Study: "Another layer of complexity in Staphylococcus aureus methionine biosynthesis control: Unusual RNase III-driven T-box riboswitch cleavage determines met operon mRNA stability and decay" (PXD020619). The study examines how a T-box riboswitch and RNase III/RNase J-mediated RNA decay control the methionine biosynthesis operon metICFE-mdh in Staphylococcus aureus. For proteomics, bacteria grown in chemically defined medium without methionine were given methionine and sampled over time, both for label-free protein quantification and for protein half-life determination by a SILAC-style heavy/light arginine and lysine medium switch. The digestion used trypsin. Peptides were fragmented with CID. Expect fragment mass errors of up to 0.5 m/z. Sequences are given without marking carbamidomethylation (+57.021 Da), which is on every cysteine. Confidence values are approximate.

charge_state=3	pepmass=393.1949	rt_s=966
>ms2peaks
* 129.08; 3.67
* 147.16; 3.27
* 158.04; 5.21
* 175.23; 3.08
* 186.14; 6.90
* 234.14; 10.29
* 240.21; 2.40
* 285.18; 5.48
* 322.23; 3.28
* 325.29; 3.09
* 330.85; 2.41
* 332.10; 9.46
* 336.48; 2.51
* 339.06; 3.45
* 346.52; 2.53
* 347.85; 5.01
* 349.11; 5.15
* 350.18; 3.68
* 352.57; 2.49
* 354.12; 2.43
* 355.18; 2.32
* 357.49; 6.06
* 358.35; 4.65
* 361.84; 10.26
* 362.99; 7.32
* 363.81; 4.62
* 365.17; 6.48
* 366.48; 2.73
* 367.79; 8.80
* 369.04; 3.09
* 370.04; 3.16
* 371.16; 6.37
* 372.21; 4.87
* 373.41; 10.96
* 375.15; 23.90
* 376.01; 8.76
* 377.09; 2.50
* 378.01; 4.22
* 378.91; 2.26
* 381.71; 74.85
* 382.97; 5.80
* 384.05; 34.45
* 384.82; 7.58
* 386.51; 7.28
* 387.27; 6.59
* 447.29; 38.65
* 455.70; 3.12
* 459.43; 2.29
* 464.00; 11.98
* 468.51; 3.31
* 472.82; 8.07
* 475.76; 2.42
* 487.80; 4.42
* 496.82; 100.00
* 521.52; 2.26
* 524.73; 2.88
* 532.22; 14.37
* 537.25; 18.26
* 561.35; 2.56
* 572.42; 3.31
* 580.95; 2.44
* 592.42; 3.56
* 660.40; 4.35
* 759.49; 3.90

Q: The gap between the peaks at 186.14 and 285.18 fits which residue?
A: The step is 99.04; valine (V) has residue mass 99.07 and matches it.

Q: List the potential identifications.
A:
* NAVTEDKADSK 99%

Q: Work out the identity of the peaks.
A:
147.16: y1
186.14: b2
234.14: y2
285.18: b3
332.10: y6²⁺ or y3-NH3
349.11: y3
447.29: y8²⁺
464.00: b9-H2O²⁺
472.82: b9²⁺
496.82: y9²⁺
532.22: y10²⁺

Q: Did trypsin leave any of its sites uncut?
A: 1, namely after K7.

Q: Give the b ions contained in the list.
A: b2, b3 and b9.

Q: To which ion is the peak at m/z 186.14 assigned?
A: m/z 186.14 is identified as b2, representing the first 2 residues (NA), charge 1+.

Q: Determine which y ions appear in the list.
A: y1, y2, y3, y8, y9 and y10.